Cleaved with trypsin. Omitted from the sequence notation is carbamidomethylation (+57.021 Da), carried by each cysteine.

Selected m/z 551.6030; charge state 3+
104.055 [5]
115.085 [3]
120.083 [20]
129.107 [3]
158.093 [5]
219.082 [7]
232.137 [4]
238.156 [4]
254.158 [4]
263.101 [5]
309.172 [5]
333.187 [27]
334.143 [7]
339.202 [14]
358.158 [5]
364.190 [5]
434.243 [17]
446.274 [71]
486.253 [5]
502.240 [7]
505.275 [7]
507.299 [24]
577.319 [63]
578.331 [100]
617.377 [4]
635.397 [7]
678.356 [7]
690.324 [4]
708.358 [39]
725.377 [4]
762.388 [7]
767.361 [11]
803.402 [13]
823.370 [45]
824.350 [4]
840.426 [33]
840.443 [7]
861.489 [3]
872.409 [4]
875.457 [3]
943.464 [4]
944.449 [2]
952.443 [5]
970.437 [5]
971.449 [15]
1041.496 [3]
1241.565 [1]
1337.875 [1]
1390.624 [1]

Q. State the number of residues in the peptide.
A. 15 residues in total.

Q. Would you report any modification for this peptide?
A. No modifications to list.

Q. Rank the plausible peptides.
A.
* MVGRPAAFDMMLTGR (very likely)

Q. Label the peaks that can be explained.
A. 104.055: imm M; 120.083: imm F; 158.093: y1-NH3; 232.137: y2; 263.101: int. FD; 333.187: y3; 446.274: y4; 577.319: y5; 708.358: y6; 823.370: y7; 952.443: y8-H2O; 970.437: y8; 1041.496: y9

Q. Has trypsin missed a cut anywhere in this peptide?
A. There are none.

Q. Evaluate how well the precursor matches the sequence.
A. Calc. m/z 551.6072, error -7.6 ppm.

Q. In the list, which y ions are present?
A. y2, y3, y4, y5, y6, y7, y8 and y9.